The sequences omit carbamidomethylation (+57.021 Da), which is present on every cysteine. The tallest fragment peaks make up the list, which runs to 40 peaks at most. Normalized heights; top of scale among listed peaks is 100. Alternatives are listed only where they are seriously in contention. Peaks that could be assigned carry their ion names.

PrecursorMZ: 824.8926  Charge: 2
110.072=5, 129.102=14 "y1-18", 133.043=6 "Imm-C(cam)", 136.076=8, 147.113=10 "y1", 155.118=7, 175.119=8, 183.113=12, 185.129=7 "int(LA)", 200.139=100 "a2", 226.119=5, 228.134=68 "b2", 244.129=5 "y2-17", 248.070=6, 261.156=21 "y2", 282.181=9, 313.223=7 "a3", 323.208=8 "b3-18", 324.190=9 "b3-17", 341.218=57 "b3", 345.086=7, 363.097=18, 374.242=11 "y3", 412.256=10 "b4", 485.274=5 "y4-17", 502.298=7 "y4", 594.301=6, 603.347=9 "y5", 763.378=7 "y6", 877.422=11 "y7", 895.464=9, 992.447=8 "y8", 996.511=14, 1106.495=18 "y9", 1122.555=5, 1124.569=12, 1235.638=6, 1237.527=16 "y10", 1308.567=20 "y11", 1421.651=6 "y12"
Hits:
  NILAMNDNCTQLNK | confident
Elemental formula: C66H113N21O24S2
Calculated monoisotopic mass: 1647.7709 Da
Bonds covered: 12 of 13
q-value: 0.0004
Organism: Spodoptera frugiperda

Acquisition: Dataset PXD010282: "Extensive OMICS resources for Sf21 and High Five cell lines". Species in the dataset: Spodoptera frugiperda and Trichoplusia ni. The digest was prepared with trypsin. Fragment peaks have been charge-reduced to 1+ wherever their charge could be determined.